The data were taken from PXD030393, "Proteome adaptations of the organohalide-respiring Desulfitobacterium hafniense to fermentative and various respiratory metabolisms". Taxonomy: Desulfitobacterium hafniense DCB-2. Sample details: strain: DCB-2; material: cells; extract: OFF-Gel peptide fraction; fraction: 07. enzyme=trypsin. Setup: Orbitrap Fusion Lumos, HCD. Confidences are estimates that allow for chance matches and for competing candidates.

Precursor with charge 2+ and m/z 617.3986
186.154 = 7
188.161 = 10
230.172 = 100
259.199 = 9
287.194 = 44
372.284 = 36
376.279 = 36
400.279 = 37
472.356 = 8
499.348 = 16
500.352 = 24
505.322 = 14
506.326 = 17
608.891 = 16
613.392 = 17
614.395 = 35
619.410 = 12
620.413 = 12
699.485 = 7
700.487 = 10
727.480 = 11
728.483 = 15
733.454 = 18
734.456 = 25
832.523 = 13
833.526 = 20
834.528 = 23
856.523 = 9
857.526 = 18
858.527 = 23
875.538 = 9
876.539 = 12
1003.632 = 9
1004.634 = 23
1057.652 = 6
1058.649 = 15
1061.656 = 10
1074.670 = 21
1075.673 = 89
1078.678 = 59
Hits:
1) (+229.16)-ISSIEVK(+229.16), uncertain, 40%
Peak annotations:
y1: 376.279
b6: 858.527
prec-17^2: 608.891
cleaved tag: 230.172